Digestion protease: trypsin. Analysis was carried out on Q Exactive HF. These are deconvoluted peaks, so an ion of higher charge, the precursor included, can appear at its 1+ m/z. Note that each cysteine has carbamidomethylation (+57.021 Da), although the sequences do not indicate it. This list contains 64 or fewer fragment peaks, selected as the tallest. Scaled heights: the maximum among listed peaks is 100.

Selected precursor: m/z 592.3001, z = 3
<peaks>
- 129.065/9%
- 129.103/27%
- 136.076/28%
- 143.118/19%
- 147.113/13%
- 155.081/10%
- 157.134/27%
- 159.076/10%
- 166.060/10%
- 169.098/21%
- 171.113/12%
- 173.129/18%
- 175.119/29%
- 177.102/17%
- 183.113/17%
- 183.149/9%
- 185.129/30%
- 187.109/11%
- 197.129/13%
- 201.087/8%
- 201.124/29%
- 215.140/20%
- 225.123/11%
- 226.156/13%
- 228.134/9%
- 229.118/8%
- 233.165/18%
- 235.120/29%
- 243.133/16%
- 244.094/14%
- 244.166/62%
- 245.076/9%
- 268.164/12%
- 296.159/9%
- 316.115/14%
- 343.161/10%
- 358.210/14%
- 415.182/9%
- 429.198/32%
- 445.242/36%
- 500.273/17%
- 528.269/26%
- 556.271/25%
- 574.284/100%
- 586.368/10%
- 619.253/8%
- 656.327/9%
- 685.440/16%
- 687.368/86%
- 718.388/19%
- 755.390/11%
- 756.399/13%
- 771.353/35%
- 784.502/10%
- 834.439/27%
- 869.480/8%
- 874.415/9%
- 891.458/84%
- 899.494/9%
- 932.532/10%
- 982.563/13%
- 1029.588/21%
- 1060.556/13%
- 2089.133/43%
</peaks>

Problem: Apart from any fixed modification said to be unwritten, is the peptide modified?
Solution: No, there is none to report.

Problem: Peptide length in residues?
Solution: Peptide length = 16 residues.

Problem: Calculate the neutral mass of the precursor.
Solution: Take the m/z, subtract 1.00728, multiply what remains by 3, and you get 1773.878 Da.

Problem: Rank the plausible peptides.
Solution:
#1 LAEDVQDLGFIESNPK: very high, 99%

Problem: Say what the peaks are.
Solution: 574.284: y5; 687.368: y6; 891.458: y8; 244.166: y2; 445.242: y4; 771.353: b7; 429.198: b4; 185.129: b2; 201.124: internal-DL-CO; 157.134: a2; 834.439: y7; 129.103: y1-H2O; 528.269: b5; 556.271: y5-H2O; 215.140: internal-IE-CO; 143.118: internal-LG-CO; 500.273: a5; 243.133: internal-IE; 358.210: y3; 244.094: internal-QD; 316.115: internal-AED; 226.156: y2-H2O; 147.113: y1; 171.113: internal-LG; 225.123: internal-IE-H2O; 343.161: internal-DVQ; 415.182: internal-AEDV; 296.159: b3-H2O; 245.076: internal-ED; 228.134: internal-VQ; 656.327: b6; 201.087: internal-AE; 229.118: internal-DL

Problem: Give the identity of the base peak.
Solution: Peak m/z 574.284 -> y5: the last 5 residues (ESNPK), charge 1+.

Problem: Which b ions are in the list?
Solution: b2, b4, b5, b6 and b7.

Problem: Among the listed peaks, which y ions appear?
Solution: y1, y2, y3, y4, y5, y6, y7 and y8.

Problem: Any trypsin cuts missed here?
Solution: There are none.